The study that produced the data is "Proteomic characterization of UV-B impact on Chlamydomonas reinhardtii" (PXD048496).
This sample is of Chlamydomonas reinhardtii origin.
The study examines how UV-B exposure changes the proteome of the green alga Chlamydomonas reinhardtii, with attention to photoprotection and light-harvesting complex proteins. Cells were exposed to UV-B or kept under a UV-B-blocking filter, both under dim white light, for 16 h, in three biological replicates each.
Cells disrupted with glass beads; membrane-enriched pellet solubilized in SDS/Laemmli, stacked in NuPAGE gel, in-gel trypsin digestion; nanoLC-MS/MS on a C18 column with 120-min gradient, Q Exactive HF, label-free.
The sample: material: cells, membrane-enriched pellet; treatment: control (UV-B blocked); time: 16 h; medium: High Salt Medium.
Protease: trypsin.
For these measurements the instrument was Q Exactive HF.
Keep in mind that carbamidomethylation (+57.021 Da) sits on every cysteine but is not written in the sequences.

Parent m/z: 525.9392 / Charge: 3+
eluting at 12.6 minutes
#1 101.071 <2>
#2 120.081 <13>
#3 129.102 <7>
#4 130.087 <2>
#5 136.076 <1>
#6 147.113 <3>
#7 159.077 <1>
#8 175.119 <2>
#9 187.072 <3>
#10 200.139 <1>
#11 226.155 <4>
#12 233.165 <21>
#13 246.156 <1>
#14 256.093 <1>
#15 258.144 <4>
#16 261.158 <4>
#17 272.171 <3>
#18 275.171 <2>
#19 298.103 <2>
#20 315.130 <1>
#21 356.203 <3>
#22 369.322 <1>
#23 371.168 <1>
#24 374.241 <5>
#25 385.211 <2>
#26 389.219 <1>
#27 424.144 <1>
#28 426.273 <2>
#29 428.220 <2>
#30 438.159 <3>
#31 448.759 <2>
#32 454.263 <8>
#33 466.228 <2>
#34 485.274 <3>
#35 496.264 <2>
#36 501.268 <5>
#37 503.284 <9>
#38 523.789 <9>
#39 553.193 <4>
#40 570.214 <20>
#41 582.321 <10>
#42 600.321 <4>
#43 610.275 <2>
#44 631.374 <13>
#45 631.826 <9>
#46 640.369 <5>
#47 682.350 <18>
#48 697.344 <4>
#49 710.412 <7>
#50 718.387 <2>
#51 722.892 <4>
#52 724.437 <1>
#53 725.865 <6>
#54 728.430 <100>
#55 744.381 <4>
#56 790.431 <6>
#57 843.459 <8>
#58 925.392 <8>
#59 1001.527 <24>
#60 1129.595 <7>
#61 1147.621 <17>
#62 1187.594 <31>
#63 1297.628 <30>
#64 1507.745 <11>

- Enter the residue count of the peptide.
  14 amino acid residues.

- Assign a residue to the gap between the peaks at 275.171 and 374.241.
  Measured gap 99.070 versus residue mass 99.068: a match to valine (V).

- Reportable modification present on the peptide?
  The answer is no.

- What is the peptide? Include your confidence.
  #1 FLQGEGTDPKEVQK: 99%

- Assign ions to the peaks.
  y6: 728.43
y11: 1187.59
y12-H2O: 1297.63
y9: 1001.53
a2: 233.17
imm. F: 120.08
y5: 631.37
internal-PKEVQ: 582.32
y4: 503.28
internal-PKEV: 454.26
y7: 843.46
y1-H2O: 129.10
y9²⁺: 501.27
y3: 374.24
y2-NH3: 258.14
internal-PK: 226.16
b2: 261.16
y1: 147.11
y4-H2O: 485.27
y6-NH3²⁺: 356.20
internal-GE: 187.07
imm. Q: 101.07
y1-NH3: 130.09
y2: 275.17
internal-QGE: 315.13
internal-GT: 159.08
b3: 389.22